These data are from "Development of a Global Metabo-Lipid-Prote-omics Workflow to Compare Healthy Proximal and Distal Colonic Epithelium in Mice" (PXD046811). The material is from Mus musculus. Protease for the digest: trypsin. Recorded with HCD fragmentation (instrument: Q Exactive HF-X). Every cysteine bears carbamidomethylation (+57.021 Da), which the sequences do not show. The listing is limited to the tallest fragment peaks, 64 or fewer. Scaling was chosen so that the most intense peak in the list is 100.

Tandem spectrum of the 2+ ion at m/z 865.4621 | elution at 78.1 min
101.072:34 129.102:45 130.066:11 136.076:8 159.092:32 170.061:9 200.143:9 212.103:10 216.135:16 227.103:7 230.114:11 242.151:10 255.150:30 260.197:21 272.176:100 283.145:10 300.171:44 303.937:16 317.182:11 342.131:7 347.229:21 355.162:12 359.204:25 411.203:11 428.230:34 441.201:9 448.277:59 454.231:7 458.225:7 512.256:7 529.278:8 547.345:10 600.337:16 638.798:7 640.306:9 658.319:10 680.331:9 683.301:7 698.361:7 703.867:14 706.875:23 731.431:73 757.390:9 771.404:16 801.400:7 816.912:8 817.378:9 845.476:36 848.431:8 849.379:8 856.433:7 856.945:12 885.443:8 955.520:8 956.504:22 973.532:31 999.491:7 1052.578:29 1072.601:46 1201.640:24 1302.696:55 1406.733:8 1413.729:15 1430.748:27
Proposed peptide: WLQTEVQNPSVTSKI (almost certain)
Monoisotopic mass: 1728.9046 Da
Bond coverage: 11 of 14
Source protein: Bifunctional epoxide hydrolase 2 (Ephx2, P34914)
Location: 540-554
Residues whose order the peaks leave open: W1-L2, P9-S10, K14-I15
Assignments:
272.176,a2
731.431,y7
448.277,y4
1302.696,y12
1072.601,y10
300.171,b2
845.476,y8
428.230,b3
101.072,Q immonium
159.092,W immonium
973.532,y9
1430.748,y13
1201.640,y11
706.875,y13-H2O++
956.504,y9-NH3
347.229,y3
260.197,y2
216.135,int(SK)
600.337,int(PSVTSK)
1413.729,y13-NH3
856.945,precursor-NH3++
230.114,int(QT)
317.182,int(TSK)
411.203,b3-NH3
658.319,b5
242.151,int(LQ)
547.345,y5
212.103,int(NP)
640.306,b5-H2O
757.390,b6
955.520,y9-H2O
529.278,b4
885.443,b7
512.256,b4-NH3
999.491,b8
458.225,int(QTEV)